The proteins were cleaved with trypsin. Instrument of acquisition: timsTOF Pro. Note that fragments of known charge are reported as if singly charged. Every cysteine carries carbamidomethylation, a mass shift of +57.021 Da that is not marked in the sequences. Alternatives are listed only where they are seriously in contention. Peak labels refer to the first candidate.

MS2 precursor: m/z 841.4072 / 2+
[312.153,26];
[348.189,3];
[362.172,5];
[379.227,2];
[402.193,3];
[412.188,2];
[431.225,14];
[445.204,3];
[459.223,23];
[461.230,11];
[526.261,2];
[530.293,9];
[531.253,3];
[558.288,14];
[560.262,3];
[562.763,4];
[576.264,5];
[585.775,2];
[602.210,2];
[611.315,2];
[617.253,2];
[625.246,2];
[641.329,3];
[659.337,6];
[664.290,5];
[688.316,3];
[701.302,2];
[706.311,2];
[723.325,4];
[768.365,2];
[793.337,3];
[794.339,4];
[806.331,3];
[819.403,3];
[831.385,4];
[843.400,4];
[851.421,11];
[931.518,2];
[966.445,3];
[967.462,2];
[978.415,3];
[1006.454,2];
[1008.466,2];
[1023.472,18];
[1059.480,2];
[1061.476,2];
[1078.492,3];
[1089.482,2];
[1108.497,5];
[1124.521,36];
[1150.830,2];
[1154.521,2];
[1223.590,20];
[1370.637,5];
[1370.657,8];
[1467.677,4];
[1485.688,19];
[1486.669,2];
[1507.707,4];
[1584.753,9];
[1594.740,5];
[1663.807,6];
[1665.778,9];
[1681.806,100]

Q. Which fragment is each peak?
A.
mz,ion
461.230,y4
576.264,y5
723.325,y6
851.421,y7
966.445,y8
1023.472,y9
1124.521,y10
562.763,y10 2+
1223.590,y11
1370.657,y12
1485.688,y13
1584.753,y14
312.153,b3
459.223,b4
558.288,b5
659.337,b6
831.385,b8
768.365,b14 2+
706.311,y6-NH3
1006.454,y9-NH3
1467.677,y13-H2O
641.329,b6-H2O
431.225,a4
530.293,a5
1681.806,p
348.189,int(FVT)
362.172,int(VDF)

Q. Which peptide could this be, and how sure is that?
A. PVDFVTGDKFDENAK
How sure: near certain, 99%

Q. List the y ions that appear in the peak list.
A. y4, y5, y6, y7, y8, y9, y10, y11, y12, y13 and y14.

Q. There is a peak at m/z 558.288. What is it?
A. Peak at m/z 558.288, assigned b5: the first 5 residues (PVDFV), charge 1+.